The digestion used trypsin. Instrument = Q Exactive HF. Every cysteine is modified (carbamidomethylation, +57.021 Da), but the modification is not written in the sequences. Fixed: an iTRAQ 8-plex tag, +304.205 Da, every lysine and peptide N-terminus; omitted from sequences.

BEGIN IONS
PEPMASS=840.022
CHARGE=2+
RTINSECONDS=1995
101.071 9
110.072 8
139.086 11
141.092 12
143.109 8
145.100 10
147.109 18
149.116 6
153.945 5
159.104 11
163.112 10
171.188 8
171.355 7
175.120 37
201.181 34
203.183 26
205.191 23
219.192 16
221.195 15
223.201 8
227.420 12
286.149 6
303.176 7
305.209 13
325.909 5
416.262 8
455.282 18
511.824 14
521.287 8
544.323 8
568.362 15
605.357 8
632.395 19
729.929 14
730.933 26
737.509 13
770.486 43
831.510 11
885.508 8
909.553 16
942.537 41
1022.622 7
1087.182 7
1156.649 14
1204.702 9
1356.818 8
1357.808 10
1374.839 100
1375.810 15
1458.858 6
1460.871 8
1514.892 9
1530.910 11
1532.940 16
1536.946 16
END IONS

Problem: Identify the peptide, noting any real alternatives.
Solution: KGDIIQLQR (confident, 99%)

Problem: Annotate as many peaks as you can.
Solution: 175.12 -> y1 +R | 303.18 -> y2 +Q | 416.26 -> y3 +L | 544.32 -> y4 +Q | 770.49 -> y6 +II | 885.51 -> y7 +D | 942.54 -> y8 +G | 737.51 -> b1 +K | 909.55 -> b3 +GD | 511.82 -> b4^2+ +I | 568.36 -> b5^2+ +I | 632.40 -> b6^2+ +Q | 286.15 -> y2-NH3 | 831.51 -> prec-NH3^2+ | 101.07 -> Q immonium | 305.21 -> whole tag